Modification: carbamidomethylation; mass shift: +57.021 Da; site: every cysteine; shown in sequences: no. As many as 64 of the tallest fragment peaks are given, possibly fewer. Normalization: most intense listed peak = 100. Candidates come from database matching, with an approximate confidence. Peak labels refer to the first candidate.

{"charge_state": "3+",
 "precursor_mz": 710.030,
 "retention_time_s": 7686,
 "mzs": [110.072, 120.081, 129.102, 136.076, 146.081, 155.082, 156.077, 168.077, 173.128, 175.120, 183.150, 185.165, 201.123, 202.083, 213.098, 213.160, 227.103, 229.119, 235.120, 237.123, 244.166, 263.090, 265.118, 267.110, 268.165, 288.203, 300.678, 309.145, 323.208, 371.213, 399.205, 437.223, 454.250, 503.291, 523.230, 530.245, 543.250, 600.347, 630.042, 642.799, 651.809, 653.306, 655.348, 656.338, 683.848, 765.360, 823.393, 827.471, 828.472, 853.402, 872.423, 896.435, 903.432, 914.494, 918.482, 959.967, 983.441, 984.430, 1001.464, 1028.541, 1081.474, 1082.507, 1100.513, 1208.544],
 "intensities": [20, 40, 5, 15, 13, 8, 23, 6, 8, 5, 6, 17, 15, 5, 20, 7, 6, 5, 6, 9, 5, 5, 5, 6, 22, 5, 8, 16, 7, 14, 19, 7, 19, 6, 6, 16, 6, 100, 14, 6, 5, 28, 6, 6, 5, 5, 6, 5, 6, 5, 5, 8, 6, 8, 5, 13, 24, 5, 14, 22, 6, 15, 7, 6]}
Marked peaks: 175.12 is y1, 288.20 is y2, 503.29 is y4, 600.35 is y5, 300.68 is y5^2, 827.47 is y7, 914.49 is y8, 1028.54 is y9, 267.11 is b2, 543.25 is b4, 656.34 is b5, 1001.46 is b8, 1100.51 is b9, 983.44 is b8-H2O, 984.43 is b8-NH3, 1082.51 is b9-H2O, 642.80 is b11-NH3^2, 110.07 is immonium H, 136.08 is immonium Y
Best match: HQ(+0.98)LYIDETVNSNIPTNLR
Est. probability: 99%
Chemical formula: C92H146N26O32; Calculated mass: 2127.0596 Da; Bonds covered: 11 of 17; Protein match: Fibrinogen beta chain (FGB, P02675); Order taken from the database: H1-Q2, L3-Y4, D6-T8, N12-I13, T15-N16

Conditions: This sample is of Homo sapiens origin. Sample details: material: formalin-fixed paraffin-embedded tumor tissue; clinical group: diffuse large B-cell lymphoma; mixed: patient tumor and super-SILAC cell line standard; extract: tryptic peptides, strong anion exchange fractionation. Protein digestion was performed with trypsin. Fragmentation = HCD.